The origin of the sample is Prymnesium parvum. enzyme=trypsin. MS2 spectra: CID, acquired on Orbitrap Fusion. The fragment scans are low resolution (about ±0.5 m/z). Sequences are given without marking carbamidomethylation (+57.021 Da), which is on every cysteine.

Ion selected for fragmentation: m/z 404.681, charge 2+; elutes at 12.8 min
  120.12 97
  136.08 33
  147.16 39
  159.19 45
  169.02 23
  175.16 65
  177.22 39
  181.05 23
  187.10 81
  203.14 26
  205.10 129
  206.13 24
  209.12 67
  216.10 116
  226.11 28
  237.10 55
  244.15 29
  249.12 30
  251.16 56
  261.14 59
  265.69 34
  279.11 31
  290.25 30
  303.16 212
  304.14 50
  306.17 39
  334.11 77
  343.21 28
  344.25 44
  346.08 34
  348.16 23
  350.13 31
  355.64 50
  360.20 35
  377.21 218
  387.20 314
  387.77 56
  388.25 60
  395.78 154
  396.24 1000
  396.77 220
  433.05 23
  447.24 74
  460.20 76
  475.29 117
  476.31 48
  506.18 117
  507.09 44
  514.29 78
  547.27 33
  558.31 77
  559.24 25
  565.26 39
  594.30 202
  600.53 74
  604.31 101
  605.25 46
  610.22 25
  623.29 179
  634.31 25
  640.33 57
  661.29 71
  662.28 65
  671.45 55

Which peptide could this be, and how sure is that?
  FGEGDQR (0.99)

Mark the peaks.
y1 (175.16); b2-H2O (187.10); b2 (205.10); y2 (303.16); a3 (306.17); b3 (334.11); precursor-H2O²⁺ (395.78); y4 (475.29); y4 isotope (476.31); b5 (506.18); b5 isotope (507.09); y5 (604.31); y5 isotope (605.25); b6 (634.31); y6 (661.29)

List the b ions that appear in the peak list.
b2, b3, b5 and b6.